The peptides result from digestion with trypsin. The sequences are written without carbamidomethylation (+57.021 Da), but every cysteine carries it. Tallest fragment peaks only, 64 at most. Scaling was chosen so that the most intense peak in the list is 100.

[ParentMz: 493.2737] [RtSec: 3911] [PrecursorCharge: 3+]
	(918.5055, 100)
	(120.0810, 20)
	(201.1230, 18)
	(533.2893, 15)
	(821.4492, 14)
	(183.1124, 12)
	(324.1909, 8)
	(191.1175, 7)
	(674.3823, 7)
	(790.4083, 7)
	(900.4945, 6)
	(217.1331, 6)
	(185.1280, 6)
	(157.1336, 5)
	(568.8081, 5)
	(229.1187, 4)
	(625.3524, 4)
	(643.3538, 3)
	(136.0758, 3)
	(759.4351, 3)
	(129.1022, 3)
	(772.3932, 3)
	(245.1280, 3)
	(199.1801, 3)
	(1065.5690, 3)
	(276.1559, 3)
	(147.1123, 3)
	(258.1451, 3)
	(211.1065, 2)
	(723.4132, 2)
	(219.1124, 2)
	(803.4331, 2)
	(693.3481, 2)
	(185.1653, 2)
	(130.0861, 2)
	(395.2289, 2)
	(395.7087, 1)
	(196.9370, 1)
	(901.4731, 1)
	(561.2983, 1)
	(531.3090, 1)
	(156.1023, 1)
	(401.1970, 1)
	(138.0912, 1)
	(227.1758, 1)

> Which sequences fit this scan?
EVLAFPFLREEK (near certain, 99%)

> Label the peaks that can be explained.
imm F = 120.0810, y1-18 = 129.1022, y1-17 = 130.0861, y1 = 147.1123, int(LA-28) = 157.1336, int(LA) = 185.1280, int(AF-28) = 191.1175, a2 = 201.1230, b2-18 = 211.1065, int(FP-28) = 217.1331, int(AF) = 219.1124, b2 = 229.1187, int(FP) = 245.1280, y2-18 = 258.1451, y2 = 276.1559, b3-18 = 324.1909, b4-18 = 395.2289, y8(2+) = 533.2893, y4 = 561.2983, y9(2+) = 568.8081, y10(2+) = 625.3524, int(PFLRE) = 643.3538, y5 = 674.3823, int(PFLREE) = 772.3932, y6-18 = 803.4331, y6 = 821.4492, y7-18 = 900.4945, y7-17 = 901.4731, y7 = 918.5055, y8 = 1065.5690